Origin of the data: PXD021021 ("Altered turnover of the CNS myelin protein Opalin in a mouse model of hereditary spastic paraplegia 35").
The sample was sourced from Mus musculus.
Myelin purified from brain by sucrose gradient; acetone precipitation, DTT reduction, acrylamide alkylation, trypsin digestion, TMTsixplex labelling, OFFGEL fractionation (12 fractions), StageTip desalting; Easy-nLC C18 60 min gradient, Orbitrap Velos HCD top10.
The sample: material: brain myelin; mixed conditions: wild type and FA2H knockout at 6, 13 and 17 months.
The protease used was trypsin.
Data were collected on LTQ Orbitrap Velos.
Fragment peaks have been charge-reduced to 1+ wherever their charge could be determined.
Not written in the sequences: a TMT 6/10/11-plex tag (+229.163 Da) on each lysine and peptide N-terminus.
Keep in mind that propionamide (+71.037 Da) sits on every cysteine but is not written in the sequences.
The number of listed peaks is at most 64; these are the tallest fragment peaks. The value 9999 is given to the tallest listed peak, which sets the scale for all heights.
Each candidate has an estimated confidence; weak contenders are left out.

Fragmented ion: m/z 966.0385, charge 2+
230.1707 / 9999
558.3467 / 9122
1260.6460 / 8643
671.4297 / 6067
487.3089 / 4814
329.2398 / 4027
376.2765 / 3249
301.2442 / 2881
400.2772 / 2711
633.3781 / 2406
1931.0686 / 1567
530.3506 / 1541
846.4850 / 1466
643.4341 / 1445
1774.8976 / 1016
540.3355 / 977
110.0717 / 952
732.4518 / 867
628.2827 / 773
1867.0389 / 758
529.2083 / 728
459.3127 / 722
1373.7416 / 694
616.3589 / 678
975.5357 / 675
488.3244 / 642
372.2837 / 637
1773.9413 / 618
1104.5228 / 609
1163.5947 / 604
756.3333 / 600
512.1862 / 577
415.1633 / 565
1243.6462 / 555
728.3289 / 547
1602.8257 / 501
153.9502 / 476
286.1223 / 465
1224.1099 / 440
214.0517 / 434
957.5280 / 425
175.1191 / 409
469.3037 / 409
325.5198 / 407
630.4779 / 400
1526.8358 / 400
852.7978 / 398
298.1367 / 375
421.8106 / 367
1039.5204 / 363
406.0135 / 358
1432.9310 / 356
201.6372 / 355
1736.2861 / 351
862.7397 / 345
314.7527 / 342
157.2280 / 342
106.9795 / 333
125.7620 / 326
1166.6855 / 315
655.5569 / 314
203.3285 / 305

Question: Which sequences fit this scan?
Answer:
- VASALPGMENVQEK [confident]

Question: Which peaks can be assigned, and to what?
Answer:
230.1707  tag ion
286.1223  internal PGM
301.2442  a1
329.2398  b1
372.2837  a2
376.2765  y1
400.2772  b2
415.1633  internal PGME
459.3127  a3
469.3037  b3-H2O
487.3089  b3
529.2083  internal PGMEN
530.3506  a4
540.3355  b4-H2O
558.3467  b4
633.3781  y3
643.4341  a5
671.4297  b5
732.4518  y4
846.4850  y5
957.5280  prec-NH3(2+)
975.5357  y6
1163.5947  y8
1260.6460  y9
1373.7416  y10
1602.8257  y13
1931.0686  prec

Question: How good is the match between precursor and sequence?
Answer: We calculate m/z 966.0372, so the error is +1.3 ppm.

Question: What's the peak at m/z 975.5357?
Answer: m/z 975.5357 represents y6, namely the last 6 residues (ENVQEK), charge 1+.